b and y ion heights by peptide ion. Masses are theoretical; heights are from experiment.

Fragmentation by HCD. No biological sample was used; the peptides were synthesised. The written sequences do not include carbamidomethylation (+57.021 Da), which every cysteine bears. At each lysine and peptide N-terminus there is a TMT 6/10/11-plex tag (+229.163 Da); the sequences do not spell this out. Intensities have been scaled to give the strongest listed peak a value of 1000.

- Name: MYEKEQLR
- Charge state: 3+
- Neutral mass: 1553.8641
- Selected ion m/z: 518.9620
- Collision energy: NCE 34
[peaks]
175.12: 890 y1
288.20: 40 y2
361.21: 150 b1
416.26: 250 y3
451.78: 190 y5(2+)
505.79: 410 b4(2+)
516.31: 60 y6(2+)
524.27: 80 b2
545.30: 40 y4
570.31: 730 b5(2+)
597.84: 290 y7(2+)
634.34: 1000 b6(2+)
653.32: 100 b3
690.88: 750 b7(2+)
//

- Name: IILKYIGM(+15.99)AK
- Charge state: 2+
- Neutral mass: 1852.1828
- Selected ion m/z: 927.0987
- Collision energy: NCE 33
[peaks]
343.25: 1000 b1
376.28: 840 y1
447.31: 530 y2
456.34: 760 b2
545.38: 80 b5(2+)
569.42: 530 b3
594.35: 90 y3
601.92: 190 b6(2+)
630.43: 80 b7(2+)
642.89: 180 y7(2+)
651.37: 510 y4
699.43: 240 y8(2+)
755.98: 590 y9(2+)
764.45: 320 y5
1089.74: 600 b5
1202.83: 590 b6
1259.85: 190 b7
1284.78: 110 y7
1397.86: 190 y8
1406.88: 120 b8
1510.94: 200 y9
//

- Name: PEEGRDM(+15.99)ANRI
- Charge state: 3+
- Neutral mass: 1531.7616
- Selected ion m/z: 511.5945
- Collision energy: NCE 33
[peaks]
132.10: 83 y1
399.72: 167 b5(2+)
402.25: 167 y3
456.27: 417 b2
457.23: 417 b6(2+)
473.28: 333 y4
474.74: 1000 y8(2+)
530.75: 83 b7(2+)
539.26: 167 y9(2+)
566.27: 83 b8(2+)
585.31: 917 b3
620.32: 333 y5
623.29: 250 b9(2+)
642.33: 83 b4
735.35: 83 y6
//

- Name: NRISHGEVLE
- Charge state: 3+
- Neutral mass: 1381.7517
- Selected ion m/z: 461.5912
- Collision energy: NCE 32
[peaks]
148.06: 120 y1
261.14: 50 y2
419.25: 20 b5(2+)
447.76: 60 b6(2+)
512.28: 1000 b7(2+)
561.81: 360 b8(2+)
618.36: 60 b9(2+)
1023.55: 20 b7
//

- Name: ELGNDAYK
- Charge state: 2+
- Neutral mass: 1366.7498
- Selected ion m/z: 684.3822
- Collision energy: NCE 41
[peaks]
359.21: 920 b1
376.28: 730 y1
472.30: 270 b2
529.32: 200 b3
539.34: 390 y2
610.38: 800 y3
643.36: 190 b4
725.40: 140 y4
758.39: 1000 b5
829.43: 340 b6
839.45: 60 y5
896.47: 270 y6
992.49: 200 b7
1009.55: 290 y7
//

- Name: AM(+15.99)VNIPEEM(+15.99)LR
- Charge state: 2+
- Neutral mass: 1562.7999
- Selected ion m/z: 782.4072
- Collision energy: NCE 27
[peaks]
175.12: 250 y1
301.21: 280 b1
435.24: 200 y3
448.24: 140 b2
547.31: 130 b3
564.28: 310 y4
661.35: 150 b4
774.44: 1000 b5
790.38: 420 y6
903.46: 100 y7
1000.53: 190 b7
1017.50: 140 y8
1129.58: 170 b8
1263.61: 80 y10
//

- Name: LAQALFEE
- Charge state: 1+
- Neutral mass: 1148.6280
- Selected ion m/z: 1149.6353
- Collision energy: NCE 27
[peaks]
343.25: 220 b1
414.29: 280 b2
424.17: 20 y3
542.35: 480 b3
613.39: 650 b4
726.47: 1000 b5
736.35: 30 y6
807.39: 30 y7
873.54: 640 b6
1002.58: 560 b7
//

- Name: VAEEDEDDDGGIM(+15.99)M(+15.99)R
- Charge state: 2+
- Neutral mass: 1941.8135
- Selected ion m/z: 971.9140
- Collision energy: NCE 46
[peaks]
175.12: 667 y1
322.15: 24 y2
329.24: 1000 b1
400.28: 571 b2
529.32: 536 b3
658.36: 298 b4
773.39: 607 b5
902.43: 119 b6
1017.46: 167 b7
1132.48: 107 b8
1247.51: 95 b9
1304.53: 48 b10
1361.55: 83 b11
//

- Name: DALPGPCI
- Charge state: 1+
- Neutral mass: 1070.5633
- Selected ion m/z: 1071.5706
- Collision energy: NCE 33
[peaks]
292.13: 50 y2
345.20: 150 b1
389.19: 300 y3
416.23: 630 b2
446.21: 110 y4
529.32: 1000 b3
543.26: 740 y5
626.37: 60 b4
656.34: 50 y6
683.39: 130 b5
940.48: 20 b7
//